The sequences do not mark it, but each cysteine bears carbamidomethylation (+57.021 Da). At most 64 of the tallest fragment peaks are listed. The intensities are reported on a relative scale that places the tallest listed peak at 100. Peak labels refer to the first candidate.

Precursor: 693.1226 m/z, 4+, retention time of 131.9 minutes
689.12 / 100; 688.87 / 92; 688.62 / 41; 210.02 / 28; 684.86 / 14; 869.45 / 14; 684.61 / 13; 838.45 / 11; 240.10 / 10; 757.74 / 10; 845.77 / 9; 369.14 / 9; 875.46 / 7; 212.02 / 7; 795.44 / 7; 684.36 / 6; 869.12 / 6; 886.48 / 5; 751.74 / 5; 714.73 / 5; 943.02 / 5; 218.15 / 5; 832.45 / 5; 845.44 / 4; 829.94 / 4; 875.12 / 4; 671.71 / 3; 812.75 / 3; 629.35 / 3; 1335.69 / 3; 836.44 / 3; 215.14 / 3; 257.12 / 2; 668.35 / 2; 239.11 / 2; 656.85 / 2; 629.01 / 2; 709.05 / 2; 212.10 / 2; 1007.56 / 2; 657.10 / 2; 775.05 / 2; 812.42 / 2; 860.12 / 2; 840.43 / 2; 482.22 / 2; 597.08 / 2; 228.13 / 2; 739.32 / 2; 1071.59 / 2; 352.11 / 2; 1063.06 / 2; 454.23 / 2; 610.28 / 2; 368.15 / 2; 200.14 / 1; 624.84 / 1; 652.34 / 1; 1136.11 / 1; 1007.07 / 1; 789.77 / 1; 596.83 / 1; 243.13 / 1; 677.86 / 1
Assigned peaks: 218.15 [y2+] | 829.94 [y14++] | 886.48 [y15++] | 943.02 [y16++] | 1007.07 [y17++] | 671.71 [y17+++] | 1071.59 [y18++] | 714.73 [y18+++] | 1136.11 [y19++] | 757.74 [y19+++] | 795.44 [y20+++] | 596.83 [y20++++] | 838.45 [y21+++] | 257.12 [b2+] | 875.12 [b22+++] | 200.14 [y2-H2O+] | 239.11 [b2-H2O+] | 240.10 [b2-NH3+] | 368.15 [b3-H2O+] | 369.14 [b3-NH3+] | 482.22 [b4-NH3+] | 610.28 [b5-H2O+] | 739.32 [b6-H2O+] | 688.62 [prec-H2O++++] | 688.87 [prec-NH3++++] | 215.14 [internal EI-CO] | 243.13 [internal EI] | 597.08 [y20++++ isotope] | 689.12 [prec-NH3++++ isotope] | 875.46 [b22+++ isotope]
Shortlist:
1. QQEIEEKLIEEETARRVEELVAK - good, 90%
Modifications: none
Theoretical neutral mass: 2768.4556 Da
Precursor error: +2.1 ppm
Explained intensity: 69%

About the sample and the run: The study covers Homo sapiens and Mus musculus. Digest: trypsin. Instrument for these spectra: Q Exactive.